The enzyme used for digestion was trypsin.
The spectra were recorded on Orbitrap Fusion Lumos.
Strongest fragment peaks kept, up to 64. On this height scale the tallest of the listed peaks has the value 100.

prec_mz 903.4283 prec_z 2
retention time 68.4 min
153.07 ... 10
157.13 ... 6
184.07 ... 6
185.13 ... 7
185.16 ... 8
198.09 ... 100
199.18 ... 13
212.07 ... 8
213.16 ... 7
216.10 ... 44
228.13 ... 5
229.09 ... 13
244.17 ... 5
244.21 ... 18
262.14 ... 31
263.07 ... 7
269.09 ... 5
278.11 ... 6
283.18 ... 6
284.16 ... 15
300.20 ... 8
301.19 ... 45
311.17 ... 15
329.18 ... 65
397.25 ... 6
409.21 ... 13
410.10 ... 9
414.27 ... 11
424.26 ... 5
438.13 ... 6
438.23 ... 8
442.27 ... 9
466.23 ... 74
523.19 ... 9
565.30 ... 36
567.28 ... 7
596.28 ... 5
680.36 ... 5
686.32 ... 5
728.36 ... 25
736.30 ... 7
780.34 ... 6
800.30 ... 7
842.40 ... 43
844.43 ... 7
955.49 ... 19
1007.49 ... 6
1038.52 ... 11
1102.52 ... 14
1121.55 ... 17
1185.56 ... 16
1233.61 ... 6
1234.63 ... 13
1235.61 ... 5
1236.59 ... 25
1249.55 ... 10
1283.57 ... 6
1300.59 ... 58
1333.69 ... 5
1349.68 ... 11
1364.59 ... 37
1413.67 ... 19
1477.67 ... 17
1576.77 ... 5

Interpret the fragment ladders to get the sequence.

From precursor m/z 903.4283 and charge 2+, the neutral mass comes to 1804.842 Da.

y series read C-terminus first; origin at water plus a proton (19.018):
y2 262.14: +243.12 = perhaps D + K, or R + S (order unknown)
y3 409.21: +147.07 = F
y4 466.23: +57.02 = G
y5 565.30: +99.07 = V
y6 728.36: +163.06 = Y
y7 842.40: +114.04 = N
y8 955.49: +113.09 = L/I
y9 1102.52: +147.03 = M(+15.99)
y10 1249.55: +147.03 = M(+15.99)
y11 1364.59: +115.04 = D
y12 1477.67: +113.08 = L/I
Delta (MH+ - last y): 328.18 = a gap of unknown composition

Here is the b series, read from the N-terminus and starting from a proton (1.007):
b 216.10: +215.09 = perhaps N + T, or Q + S (order unknown)
b 329.18: +113.08 = L/I
b 442.27: +113.09 = L/I

Putting the steps together: <215.09>LLDM(+15.99)M(+15.99)LNYVGF<243.12>. This is not a full sequence. L is written for L/I.

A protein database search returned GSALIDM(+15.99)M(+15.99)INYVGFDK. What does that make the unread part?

215.09 = GSA (calculated 215.091)
243.12 = DK (calculated 243.122)
Calculated mass 1804.838 Da; observed 1804.842 Da.

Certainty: 99%
Annotation: [(157.13, "internal-AL-CO"), (185.13, "internal-AL"), (198.09, "b3-H2O"), (216.10, "b3"), (228.13, "internal-IN"), (262.14, "y2"), (263.07, "internal-DM(+15.99)"), (278.11, "internal-NY"), (301.19, "a4"), (311.17, "b4-H2O"), (329.18, "b4"), (409.21, "y3"), (410.10, "internal-DM(+15.99)M(+15.99)"), (414.27, "a5"), (424.26, "b5-H2O"), (442.27, "b5"), (466.23, "y4"), (523.19, "internal-IDM(+15.99)M(+15.99)"), (565.30, "y5"), (686.32, "b7-H2O"), (728.36, "y6"), (842.40, "y7"), (955.49, "y8"), (1038.52, "y9-CH4SO"), (1102.52, "y9"), (1185.56, "y10-CH4SO"), (1249.55, "y10"), (1300.59, "y11-CH4SO"), (1364.59, "y11"), (1413.67, "y12-CH4SO"), (1477.67, "y12")]